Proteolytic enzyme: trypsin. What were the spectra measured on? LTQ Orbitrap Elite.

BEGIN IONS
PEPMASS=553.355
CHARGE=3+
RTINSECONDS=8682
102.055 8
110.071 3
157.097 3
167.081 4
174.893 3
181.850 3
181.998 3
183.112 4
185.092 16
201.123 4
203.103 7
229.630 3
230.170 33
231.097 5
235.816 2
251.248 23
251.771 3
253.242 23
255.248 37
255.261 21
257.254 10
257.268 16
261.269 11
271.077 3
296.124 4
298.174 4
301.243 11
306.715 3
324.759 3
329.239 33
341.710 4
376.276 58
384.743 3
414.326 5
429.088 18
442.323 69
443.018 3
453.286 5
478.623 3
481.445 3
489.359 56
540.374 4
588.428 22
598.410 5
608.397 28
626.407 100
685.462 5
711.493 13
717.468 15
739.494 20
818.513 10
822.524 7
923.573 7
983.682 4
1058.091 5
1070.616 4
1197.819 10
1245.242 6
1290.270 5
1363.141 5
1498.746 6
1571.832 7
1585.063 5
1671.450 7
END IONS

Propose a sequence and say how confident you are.
(+229.16)-VLPSITTEVLK(+229.16)
Confidence: firm, 99%

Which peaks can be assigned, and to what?
626.407 b4, 442.323 b2, 376.276 y1, 489.359 y2, 230.170 tag ion, 329.239 b1, 608.397 b4-18, 588.428 y3, 739.494 b5, 185.092 int. PS, 717.468 y4, 711.493 a5, 301.243 a1, 818.513 y5, 102.055 immonium E, 203.103 int. TT, 923.573 b7-18, 822.524 b6-18, 414.326 a2, 231.097 int. TE, 598.410 a4, 1070.616 b8, 201.123 int. SI, 183.112 int. SI-18, 298.174 int. LPS, 167.081 int. PS-18, 157.097 int. PS-28

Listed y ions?
y1, y2, y3, y4 and y5.

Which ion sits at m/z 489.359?
Peak m/z 489.359 -> y2: the last 2 residues (LK), charge 1+.